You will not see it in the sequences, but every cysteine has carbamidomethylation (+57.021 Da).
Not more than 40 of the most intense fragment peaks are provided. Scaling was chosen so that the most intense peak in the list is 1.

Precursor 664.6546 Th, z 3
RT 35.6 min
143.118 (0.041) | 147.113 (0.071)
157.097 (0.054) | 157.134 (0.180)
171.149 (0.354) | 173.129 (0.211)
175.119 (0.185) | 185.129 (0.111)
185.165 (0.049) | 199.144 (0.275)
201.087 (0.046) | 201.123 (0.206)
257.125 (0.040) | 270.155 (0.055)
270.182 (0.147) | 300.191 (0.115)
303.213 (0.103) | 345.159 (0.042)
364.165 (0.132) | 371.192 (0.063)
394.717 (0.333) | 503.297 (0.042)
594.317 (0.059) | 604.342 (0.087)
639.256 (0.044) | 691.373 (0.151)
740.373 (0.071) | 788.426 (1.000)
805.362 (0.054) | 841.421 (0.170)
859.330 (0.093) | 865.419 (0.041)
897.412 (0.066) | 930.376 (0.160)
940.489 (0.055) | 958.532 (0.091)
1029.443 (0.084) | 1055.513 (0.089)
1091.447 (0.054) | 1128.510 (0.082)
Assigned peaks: y7 788.426; a2 171.149; y7²⁺ 394.717; b2 199.144; y1 175.119; int(AL-CO) 157.134; y6 691.373; b3 270.182; int(AL) 185.129; y2 303.213; y9 958.532; y5 604.342; y16²⁺ 897.412; b7 805.362; b10 1091.447; int(AE) 201.087; int(ALC) 345.159; y4 503.297
Proposed peptide: VVALCM(+15.99)DNDGIPSTAEKR (high)
Modifications: oxidation on M6 | Elemental formula: C81H138N24O30S2 | Calculated mass: 1990.9452 Da | Intensity explained: 63% | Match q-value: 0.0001 | Residues the ladder does not order: L4-D7, N8-D9, A15-E16

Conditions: Sample organism: Moorella thermoacetica ATCC 39073. The sample: strain: ATCC 39073; material: spores; treatment: sporulation at 55 °C; medium: meat liver agar; extract: total spore protein extract. Proteins were cut into peptides with trypsin. Data were collected with HCD fragmentation on Exactive Plus.